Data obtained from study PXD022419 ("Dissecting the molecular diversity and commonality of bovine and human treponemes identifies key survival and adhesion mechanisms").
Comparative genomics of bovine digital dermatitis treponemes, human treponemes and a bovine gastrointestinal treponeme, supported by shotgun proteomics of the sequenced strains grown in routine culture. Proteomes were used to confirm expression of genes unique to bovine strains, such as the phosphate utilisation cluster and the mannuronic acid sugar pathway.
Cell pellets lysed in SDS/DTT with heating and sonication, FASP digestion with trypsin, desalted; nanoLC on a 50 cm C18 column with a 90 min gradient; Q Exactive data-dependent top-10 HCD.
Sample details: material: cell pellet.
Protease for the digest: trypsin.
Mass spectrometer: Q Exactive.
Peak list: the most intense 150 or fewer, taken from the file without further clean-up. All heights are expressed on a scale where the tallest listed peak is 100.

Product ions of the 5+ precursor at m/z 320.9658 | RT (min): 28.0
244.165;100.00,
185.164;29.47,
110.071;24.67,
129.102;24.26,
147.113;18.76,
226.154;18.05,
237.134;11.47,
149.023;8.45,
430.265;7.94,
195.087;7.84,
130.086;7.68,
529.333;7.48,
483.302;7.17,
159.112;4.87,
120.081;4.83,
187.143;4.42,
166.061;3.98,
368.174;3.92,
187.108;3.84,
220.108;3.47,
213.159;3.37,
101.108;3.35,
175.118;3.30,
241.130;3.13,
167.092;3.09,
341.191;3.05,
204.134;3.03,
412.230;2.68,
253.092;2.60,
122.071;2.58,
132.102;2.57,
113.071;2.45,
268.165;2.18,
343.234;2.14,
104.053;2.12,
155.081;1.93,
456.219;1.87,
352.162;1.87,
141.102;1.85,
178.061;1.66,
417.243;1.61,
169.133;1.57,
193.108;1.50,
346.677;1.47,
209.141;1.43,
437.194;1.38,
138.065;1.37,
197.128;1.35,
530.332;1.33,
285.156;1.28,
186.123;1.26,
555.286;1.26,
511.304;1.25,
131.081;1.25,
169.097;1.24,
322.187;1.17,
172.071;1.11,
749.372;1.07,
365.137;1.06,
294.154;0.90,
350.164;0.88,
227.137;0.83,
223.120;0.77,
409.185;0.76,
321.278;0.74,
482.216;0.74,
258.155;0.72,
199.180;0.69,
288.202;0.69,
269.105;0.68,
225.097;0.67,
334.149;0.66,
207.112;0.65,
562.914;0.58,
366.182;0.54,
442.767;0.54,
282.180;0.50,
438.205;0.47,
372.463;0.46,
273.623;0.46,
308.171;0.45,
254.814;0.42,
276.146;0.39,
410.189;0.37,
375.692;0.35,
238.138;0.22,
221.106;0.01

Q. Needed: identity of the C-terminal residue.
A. Lysine, written K.

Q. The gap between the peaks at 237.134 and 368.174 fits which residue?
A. The separation is 131.040, consistent with methionine (M) at residue mass 131.040.

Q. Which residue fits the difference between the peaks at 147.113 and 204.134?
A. The gap amounts to 57.021; the matching residue is glycine (G) at residue mass 57.021.

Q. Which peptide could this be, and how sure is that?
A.
#1 VHMNVGTIGHVDHGK: 99%

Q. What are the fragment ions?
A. immonium H (110.071) | y(1)-H2O (129.102) | y(1) (147.113) | b(2) (237.134) | y(1)-NH3 (130.086) | b(3) (368.174) | y(2)-NH3 (187.108) | immonium K (101.108) | y(3) (341.191) | y(2) (204.134) | immonium M (104.053) | y(4) (456.219) | internal-HVD (352.162) | y(6)++ (346.677) | a(2) (209.141) | y(2)-H2O (186.123) | y(5) (555.286) | y(7) (749.372) | internal-GHV (294.154) | b(3)-H2O (350.164) | internal-GHVD (409.185) | b(4) (482.216) | y(7)-H2O++ (366.182) | y(4)-H2O (438.205) | internal-IGH (308.171) | internal-GHVD isotope (410.189) | b(2) isotope (238.138)

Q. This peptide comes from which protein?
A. Elongation factor Tu (tufA, A0A0B7GXP9, Treponema phagedenis), residues 11 to 25 (not unique: other genes encoding it, 2).

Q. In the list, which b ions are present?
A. b2, b3 and b4.

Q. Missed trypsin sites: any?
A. It has none.

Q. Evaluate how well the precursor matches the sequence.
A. A theoretical m/z of 320.9661 puts the error at -0.9 ppm.